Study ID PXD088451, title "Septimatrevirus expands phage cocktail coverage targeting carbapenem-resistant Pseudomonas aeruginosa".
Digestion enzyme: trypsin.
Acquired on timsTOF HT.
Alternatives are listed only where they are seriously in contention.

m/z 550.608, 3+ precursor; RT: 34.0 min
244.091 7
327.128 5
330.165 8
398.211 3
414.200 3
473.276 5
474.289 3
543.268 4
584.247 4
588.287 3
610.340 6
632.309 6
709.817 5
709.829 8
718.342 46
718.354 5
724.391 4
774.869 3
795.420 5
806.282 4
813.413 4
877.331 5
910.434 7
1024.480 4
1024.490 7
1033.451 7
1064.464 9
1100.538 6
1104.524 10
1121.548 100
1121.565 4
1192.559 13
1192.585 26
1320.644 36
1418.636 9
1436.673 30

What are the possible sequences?
TIN(+0.98)GAAPNDANHGQLR 0.99

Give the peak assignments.
y4 at 473.276; y5 at 610.340; y6 at 724.391; y7 at 795.420; y7++ at 398.211; y8 at 910.434; y9 at 1024.490; y10 at 1121.548; y11 at 1192.585; y12++ at 632.309; y13 at 1320.644; y14++ at 718.342; y15++ at 774.869; b3 at 330.165; y10-NH3 at 1104.524; y11-NH3++ at 588.287; y14-NH3 at 1418.636; y14-NH3++ at 709.829; internal-N(+0.98)GA at 244.091; internal-PND at 327.128

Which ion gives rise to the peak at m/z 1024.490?
The annotation at m/z 1024.490 is y9, which stands for the last 9 residues (NDANHGQLR), charge 1+.

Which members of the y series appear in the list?
y4, y5, y6, y7, y8, y9, y10, y11, y12, y13, y14 and y15.

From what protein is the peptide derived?
Endolysin (A0AB39AID4, Pseudomonas phage), residues 190 to 205.

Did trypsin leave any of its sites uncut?
No missed sites.